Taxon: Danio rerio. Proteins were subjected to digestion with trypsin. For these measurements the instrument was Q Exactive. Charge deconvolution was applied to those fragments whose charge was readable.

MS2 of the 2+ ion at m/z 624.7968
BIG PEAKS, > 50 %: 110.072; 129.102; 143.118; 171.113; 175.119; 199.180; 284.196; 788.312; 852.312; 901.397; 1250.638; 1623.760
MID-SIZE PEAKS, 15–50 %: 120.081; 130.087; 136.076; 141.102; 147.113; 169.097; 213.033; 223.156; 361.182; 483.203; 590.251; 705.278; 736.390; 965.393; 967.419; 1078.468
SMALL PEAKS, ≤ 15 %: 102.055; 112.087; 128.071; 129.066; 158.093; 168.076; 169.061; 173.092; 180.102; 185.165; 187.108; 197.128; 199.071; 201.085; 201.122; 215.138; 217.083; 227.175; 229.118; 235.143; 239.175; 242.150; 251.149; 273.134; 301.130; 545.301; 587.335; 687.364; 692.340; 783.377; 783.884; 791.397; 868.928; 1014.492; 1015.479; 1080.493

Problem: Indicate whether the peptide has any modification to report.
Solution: Yes, modified as follows: oxidation on M5.

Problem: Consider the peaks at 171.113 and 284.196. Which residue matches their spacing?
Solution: The residue mass of leucine or isoleucine (L/I) is 113.084, which matches the gap of 113.083.

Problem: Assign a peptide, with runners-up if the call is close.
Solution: AVLIM(+15.99)DNDGER
Confidence: confident, 99%

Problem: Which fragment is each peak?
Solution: y1 at 175.119, y3 at 361.182, y5 at 590.251, y6 at 705.278, y7 at 852.312, y8 at 965.393, y8++ at 483.203, b2 at 171.113, b3 at 284.196, y1-NH3 at 158.093, y7-CH4SO at 788.312, y8-CH4SO at 901.397, a2 at 143.118, imm(E) at 102.055, imm(R-NH3) at 112.087

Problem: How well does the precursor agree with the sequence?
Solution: Theoretical m/z 624.7981; mass error -2.0 ppm.

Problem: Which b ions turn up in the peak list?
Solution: b2 and b3.

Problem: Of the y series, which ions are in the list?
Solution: y1, y3, y5, y6, y7 and y8.

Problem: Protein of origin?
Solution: Coatomer subunit zeta (copz1, Q9IB48), residues 15 to 25.